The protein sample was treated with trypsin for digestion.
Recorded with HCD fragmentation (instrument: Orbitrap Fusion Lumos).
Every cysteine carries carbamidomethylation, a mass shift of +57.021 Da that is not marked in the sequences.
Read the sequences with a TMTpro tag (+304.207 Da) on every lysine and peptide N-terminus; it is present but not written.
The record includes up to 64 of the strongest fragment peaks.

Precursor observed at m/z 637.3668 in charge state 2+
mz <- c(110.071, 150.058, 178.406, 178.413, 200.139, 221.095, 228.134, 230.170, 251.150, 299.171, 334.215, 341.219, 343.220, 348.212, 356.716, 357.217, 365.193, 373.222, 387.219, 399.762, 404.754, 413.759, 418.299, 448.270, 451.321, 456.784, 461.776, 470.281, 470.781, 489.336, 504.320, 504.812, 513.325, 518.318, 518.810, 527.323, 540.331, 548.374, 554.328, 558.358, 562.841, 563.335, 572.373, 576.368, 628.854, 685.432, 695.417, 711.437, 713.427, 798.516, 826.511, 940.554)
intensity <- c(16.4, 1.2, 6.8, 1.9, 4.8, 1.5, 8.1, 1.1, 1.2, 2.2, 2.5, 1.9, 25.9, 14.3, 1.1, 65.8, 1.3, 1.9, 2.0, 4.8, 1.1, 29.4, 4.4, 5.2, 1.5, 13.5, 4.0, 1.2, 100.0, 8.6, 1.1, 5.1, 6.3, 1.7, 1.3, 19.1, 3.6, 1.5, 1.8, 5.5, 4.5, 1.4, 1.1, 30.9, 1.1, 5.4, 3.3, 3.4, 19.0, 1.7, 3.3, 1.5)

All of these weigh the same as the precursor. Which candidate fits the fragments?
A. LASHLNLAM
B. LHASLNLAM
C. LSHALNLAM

The answer is A.

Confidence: very strong, 99%
What each peak is:
mz,ion
470.781,b_6 2+
357.217,b_4 2+
576.368,b_3
413.759,b_5 2+
527.323,b_7 2+
713.427,b_4
110.071,imm(H)
348.212,b_4-H2O 2+
489.336,b_2
228.134,int LN
558.358,b_3-H2O
685.432,a_4
200.139,int LN-CO
562.841,b_8 2+
418.299,b_1
461.776,b_6-H2O 2+
695.417,b_4-H2O
826.511,b_5
299.171,int NLA
341.219,int LNL
554.328,b_8-NH3 2+
518.318,b_7-H2O 2+
798.516,a_5
221.095,y_2
940.554,b_6
548.374,a_3
365.193,int HLN
518.810,b_7-NH3 2+
150.058,y_1
251.150,int HL
404.754,b_5-H2O 2+
628.854,precursor-NH3 2+